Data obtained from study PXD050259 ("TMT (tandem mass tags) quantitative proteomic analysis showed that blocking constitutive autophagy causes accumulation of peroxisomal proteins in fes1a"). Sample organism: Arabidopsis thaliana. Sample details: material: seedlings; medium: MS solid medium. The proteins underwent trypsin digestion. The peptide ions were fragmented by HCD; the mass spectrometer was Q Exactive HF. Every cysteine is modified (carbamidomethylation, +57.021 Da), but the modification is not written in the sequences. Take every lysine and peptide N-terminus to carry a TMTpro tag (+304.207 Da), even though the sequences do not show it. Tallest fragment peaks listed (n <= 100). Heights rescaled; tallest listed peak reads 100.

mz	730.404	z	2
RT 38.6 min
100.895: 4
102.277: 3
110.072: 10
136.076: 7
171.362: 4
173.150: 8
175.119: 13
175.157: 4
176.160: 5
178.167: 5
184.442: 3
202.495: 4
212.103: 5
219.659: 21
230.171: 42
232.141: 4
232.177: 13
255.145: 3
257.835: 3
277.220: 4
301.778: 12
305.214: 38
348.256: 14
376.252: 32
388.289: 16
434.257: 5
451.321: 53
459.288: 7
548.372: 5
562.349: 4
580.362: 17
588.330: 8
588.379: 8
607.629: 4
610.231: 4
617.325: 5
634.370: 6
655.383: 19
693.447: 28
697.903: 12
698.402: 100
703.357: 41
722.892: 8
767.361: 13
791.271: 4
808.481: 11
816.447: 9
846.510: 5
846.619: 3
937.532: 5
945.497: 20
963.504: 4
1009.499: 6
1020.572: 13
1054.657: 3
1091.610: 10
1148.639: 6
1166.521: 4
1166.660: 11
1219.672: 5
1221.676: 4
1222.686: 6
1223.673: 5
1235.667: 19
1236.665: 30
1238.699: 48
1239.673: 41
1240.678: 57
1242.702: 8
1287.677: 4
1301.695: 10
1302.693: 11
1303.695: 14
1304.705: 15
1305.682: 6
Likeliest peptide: AM[Oxidation]EDLEK
Estimated confidence: confident, 99%
Calculated monoisotopic mass: 1458.7885 Da | Matched intensity: 38% | Bonds covered: 6 of 6 | Order taken from the database: none
Ion assignments:
ion	m/z
y1	451.321
y2	580.362
y3	693.447
y4	808.481
y5	937.532
b1	376.252
b4	767.361
b6	1009.499
y2-H2O	562.349
b2-CH4SO	459.288
b3-CH4SO	588.330
b4-CH4SO	703.357
b5-CH4SO	816.447
a1	348.256
precursor-CH4SO^2	698.402
intact tag	305.214